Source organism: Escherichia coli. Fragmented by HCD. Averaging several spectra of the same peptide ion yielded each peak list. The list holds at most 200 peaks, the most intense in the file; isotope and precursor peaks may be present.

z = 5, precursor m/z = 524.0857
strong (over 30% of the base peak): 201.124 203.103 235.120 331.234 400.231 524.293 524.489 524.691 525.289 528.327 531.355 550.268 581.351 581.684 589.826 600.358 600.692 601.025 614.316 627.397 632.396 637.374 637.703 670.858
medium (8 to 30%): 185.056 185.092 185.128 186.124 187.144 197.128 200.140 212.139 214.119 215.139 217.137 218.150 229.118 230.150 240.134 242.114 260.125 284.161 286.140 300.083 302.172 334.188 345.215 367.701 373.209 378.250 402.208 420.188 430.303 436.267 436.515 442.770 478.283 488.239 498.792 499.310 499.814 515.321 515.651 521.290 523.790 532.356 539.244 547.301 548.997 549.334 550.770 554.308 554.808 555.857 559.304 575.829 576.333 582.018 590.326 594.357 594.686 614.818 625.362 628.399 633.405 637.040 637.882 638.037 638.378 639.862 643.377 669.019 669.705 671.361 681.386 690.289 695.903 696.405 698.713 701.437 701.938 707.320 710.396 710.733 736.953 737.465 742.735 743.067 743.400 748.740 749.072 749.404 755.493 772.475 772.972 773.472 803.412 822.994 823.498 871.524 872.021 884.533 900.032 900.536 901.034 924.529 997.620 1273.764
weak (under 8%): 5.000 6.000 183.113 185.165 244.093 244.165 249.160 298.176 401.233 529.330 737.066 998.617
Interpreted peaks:
mz,ion
185.09,b2-H2O
200.14,internal-AK
201.12,internal-LD-CO
203.10,b2
229.12,internal-LD
242.11,b3-H2O
244.09,internal-DQ
260.13,b3
286.14,internal-GLD
345.22,a4
373.21,b4
378.25,y6^2+
400.23,y3
401.23,y3 isotope
442.77,y7^2+
488.24,b5
499.31,y8^2+
499.81,y8^2+ isotope
515.32,y13^3+
515.65,y13^3+ isotope
528.33,y4
529.33,y4 isotope
549.00,y14^3+
549.33,y14^3+ isotope
555.86,y9^2+
581.35,y15^3+
581.68,y15^3+ isotope
582.02,y15^3+ 2nd isotope
600.36,y16^3+
600.69,y16^3+ isotope
601.03,y16^3+ 2nd isotope
627.40,y5
628.40,y5 isotope
681.39,y18^3+
690.29,b7
701.44,y11^2+
701.94,y11^2+ isotope
710.40,y19^3+
710.73,y19^3+ isotope
736.95,y12^2+
737.47,y12^2+ isotope
748.74,y20^3+
749.07,y20^3+ isotope
749.40,y20^3+ 2nd isotope
755.49,y6
772.48,y13^2+
772.97,y13^2+ isotope
773.47,y13^2+ 2nd isotope
822.99,y14^2+
823.50,y14^2+ isotope
871.52,y15^2+
872.02,y15^2+ isotope
884.53,y7
900.03,y16^2+
900.54,y16^2+ isotope
901.03,y16^2+ 2nd isotope
997.62,y8
998.62,y8 isotope
1273.76,y10
Sequence: TTGLDSDQGPTAAKYILEKVKPQR (0.99)
PTMs: none
Molecular formula: C114H190N32O38
Theoretical neutral mass: 2615.3919 Da
Intensity explained: 42%
Cleavages seen: 20 of 23
Organism: Escherichia coli
Order taken from the database: P22-R24